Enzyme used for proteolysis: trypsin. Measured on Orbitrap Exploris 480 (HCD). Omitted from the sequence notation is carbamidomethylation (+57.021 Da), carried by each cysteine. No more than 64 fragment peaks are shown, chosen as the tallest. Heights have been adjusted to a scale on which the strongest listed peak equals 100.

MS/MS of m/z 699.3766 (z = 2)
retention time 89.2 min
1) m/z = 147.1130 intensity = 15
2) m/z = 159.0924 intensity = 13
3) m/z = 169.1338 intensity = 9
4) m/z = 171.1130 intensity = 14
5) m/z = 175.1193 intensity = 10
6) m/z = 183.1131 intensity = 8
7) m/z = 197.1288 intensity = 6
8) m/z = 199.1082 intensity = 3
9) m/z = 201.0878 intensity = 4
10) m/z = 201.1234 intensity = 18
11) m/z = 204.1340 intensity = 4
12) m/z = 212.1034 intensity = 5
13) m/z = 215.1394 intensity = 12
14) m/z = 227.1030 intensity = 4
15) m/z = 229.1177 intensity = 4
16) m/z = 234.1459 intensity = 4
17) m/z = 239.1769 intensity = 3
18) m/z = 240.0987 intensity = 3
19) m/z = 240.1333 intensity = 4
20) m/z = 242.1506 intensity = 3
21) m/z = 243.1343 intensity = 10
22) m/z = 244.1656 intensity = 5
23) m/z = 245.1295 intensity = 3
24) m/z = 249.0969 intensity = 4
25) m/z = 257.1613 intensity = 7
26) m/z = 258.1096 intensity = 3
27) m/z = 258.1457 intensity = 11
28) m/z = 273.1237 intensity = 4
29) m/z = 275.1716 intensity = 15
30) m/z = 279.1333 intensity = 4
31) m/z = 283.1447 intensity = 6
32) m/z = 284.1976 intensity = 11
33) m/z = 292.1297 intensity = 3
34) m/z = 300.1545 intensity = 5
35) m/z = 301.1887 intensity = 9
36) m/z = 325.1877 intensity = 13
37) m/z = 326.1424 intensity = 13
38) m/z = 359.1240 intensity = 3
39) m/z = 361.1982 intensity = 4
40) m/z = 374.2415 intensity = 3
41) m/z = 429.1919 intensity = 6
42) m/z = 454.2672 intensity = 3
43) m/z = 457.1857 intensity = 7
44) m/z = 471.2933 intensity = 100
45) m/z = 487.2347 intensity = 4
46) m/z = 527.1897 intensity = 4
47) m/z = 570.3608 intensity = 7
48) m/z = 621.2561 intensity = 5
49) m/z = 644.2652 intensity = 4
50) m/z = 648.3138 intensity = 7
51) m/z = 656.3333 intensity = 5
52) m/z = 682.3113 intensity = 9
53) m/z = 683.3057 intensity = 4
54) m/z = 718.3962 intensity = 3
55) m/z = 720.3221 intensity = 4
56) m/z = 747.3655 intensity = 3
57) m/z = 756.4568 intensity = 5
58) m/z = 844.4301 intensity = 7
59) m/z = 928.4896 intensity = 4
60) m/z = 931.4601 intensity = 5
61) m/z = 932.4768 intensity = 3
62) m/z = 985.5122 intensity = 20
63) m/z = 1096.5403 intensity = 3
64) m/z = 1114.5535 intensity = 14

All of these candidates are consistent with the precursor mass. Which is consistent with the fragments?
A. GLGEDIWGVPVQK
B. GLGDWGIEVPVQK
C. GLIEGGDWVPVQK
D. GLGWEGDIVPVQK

C, which is GLIEGGDWVPVQK. b and y ions matched in the spectrum: 6 for A, 6 for B, 10 for C and 6 for D.

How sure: 99%
Fragment matches:
- 147.1130: y1
- 159.0924: immonium W
- 169.1338: int(VP-CO)
- 171.1130: b2
- 197.1288: int(VP)
- 215.1394: int(IE-CO)
- 243.1343: int(IE)
- 257.1613: y2-H2O
- 258.1457: y2-NH3
- 275.1716: y2
- 284.1976: b3
- 300.1545: int(IEG)
- 325.1877: int(PVQ)
- 374.2415: y3
- 454.2672: y4-NH3
- 471.2933: y4
- 570.3608: y5
- 928.4896: y8
- 985.5122: y9
- 1096.5403: y10-H2O
- 1114.5535: y10